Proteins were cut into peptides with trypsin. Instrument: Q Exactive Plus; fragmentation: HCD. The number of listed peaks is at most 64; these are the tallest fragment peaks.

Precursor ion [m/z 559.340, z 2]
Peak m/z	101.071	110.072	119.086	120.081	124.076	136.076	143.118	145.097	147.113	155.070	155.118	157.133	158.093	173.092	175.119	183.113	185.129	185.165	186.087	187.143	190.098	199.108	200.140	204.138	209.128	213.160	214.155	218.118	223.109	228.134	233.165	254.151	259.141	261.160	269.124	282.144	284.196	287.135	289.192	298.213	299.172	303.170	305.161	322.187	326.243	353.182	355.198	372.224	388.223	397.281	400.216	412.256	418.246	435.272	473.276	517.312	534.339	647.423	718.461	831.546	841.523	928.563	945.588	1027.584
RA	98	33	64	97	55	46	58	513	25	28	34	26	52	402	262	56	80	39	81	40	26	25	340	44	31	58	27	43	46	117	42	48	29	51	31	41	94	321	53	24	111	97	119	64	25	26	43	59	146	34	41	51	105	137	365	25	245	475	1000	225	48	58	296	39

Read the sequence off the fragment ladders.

The precursor appears at m/z 559.340 with charge 2+; its neutral mass is 1116.665 Da.

y ladder, starting at 19.018 for water plus a proton, read from the C-terminus:
y1 175.119: +156.101 = R
y2 322.187: +147.068 = F
y3 435.272: +113.085 = L/I
y4 534.339: +99.067 = V
y5 647.423: +113.084 = L/I
y6 718.461: +71.038 = A
y7 831.546: +113.085 = L/I
y8 945.588: +114.042 = N
Subtract the last y ion from the whole peptide (MH+): 172.08 = perhaps A + T (order unknown)

Starting from a proton (1.007), the b series reads from the N-terminus:
b2 173.092: +172.085 = perhaps A + T (order unknown)
b3 287.135: +114.043 = N
b4 400.216: +113.081 = L/I

From these steps alone: [172.085 Da]NLALVLFR. Leu and Ile weigh the same, so both are written L.

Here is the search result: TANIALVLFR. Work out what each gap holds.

Gap 172.085 -> TA (172.085)
The whole peptide comes to 1116.666 Da, against 1116.665 measured.

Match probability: 99%
Assignments: 120.08 = Imm-F; 145.10 = a2; 157.13 = int IA-CO; 158.09 = y1-NH3; 173.09 = b2; 175.12 = y1; 185.13 = int IA; 185.17 = int LV-CO; 186.09 = int AN; 200.14 = int NI-CO; 213.16 = int LV; 228.13 = int NI; 233.17 = int LF-CO; 259.14 = a3; 261.16 = int LF; 269.12 = b3-H2O; 284.20 = int ALV; 287.14 = b3; 298.21 = int IAL; 299.17 = int ANI; 305.16 = y2-NH3; 322.19 = y2; 326.24 = int LVL; 372.22 = a4; 397.28 = int IALV; 400.22 = b4; 412.26 = int NIAL; 418.25 = y3-NH3; 435.27 = y3; 517.31 = y4-NH3; 534.34 = y4; 647.42 = y5; 718.46 = y6; 831.55 = y7; 928.56 = y8-NH3; 945.59 = y8